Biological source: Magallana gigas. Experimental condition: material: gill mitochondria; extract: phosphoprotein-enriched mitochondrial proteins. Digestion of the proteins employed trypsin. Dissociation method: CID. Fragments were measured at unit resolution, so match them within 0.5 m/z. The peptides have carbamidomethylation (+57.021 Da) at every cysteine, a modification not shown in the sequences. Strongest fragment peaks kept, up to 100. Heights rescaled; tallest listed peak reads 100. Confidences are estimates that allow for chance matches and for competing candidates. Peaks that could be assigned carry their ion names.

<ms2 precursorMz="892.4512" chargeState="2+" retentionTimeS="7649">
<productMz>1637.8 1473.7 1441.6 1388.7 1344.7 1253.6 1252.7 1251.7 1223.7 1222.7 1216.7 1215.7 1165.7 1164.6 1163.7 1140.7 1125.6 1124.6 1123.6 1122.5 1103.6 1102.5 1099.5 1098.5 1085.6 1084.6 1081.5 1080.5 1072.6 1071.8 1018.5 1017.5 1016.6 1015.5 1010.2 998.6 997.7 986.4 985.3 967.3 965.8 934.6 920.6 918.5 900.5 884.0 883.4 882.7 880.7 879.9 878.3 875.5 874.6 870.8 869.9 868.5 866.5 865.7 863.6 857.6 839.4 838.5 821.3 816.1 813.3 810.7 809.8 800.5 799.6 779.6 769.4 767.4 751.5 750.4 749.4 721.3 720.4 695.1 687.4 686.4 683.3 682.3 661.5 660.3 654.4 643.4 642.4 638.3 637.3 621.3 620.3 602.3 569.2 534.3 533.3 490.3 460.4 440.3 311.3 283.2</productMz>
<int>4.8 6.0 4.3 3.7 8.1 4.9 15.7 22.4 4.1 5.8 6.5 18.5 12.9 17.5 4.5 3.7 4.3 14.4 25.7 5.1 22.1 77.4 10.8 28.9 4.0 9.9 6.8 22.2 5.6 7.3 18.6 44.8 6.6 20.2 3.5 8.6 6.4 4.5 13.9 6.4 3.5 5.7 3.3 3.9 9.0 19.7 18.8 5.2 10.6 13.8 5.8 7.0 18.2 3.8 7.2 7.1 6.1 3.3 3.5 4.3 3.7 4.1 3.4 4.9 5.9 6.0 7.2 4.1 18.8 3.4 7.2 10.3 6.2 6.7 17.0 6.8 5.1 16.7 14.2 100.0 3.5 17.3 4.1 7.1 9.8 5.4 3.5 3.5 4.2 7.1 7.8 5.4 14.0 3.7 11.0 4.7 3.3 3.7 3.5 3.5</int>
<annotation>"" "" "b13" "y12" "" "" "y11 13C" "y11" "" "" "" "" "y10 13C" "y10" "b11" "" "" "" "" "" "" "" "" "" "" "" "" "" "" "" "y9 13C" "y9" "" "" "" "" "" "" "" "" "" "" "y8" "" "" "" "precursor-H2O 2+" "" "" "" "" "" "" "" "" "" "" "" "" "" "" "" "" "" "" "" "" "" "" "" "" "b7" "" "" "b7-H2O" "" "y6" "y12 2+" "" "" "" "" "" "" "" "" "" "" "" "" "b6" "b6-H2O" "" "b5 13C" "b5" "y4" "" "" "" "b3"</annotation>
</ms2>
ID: (-17.03)-QNGIHSFPSLVMFPAR
Confidence: 0.99
Mods: cyclisation to pyroglutamate on the N-terminus; Monoisotopic mass: 1782.8876 Da; Precursor mass error: +0.2 ppm; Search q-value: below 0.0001; Observed mass: 1782.888 Da